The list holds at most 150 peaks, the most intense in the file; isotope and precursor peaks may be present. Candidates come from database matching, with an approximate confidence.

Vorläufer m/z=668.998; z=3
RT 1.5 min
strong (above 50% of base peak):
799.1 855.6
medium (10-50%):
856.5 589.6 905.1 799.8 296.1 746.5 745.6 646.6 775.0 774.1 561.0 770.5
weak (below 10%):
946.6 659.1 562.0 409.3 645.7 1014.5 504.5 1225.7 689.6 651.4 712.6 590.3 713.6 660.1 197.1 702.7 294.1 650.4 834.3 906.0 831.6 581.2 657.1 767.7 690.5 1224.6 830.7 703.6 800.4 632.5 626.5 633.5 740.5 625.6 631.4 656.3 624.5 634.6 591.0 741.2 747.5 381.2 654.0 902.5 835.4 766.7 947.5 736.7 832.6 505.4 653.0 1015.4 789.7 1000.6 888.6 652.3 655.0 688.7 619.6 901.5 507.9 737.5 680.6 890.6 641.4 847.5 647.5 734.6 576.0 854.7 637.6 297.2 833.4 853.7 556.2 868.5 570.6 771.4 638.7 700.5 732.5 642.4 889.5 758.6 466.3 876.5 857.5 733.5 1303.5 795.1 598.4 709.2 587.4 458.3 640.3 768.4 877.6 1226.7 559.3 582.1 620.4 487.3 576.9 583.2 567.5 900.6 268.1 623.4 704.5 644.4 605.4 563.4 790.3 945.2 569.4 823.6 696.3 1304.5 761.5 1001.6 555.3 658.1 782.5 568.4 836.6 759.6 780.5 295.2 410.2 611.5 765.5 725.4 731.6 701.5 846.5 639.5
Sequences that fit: {"(+26)-LGVLGDWSHPYLTMDFK": "probable"}
Theoretical neutral mass: 2003.9815 Da
Matched intensity: 29%
Cleavages seen: 7 of 16
Observed mass: 2003.972 Da
Order not shown by the fragments: L1-G2, L4-G5, W7-H9, P10-L12, T13-D15, F16-K17
Labelled peaks: 799.1 is y(13)++ or b(14)++, 855.6 is y(14)++, 905.1 is y(15)++, 296.1 is b(3)+, 770.5 is y(12)++, 1014.5 is y(8)+, 197.1 is b(2)+, 294.1 is y(2)+, 581.2 is b(6)+, 1015.4 is y(8)+ iso1, 641.4 is y(5)+, 466.3 is b(5)+, 582.1 is b(6)+ iso1

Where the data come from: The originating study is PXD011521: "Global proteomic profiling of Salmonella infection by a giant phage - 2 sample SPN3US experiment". Enzyme: trypsin. Data acquired on LTQ Orbitrap Velos. Low-resolution MS/MS; allow 0.5 m/z on fragment masses.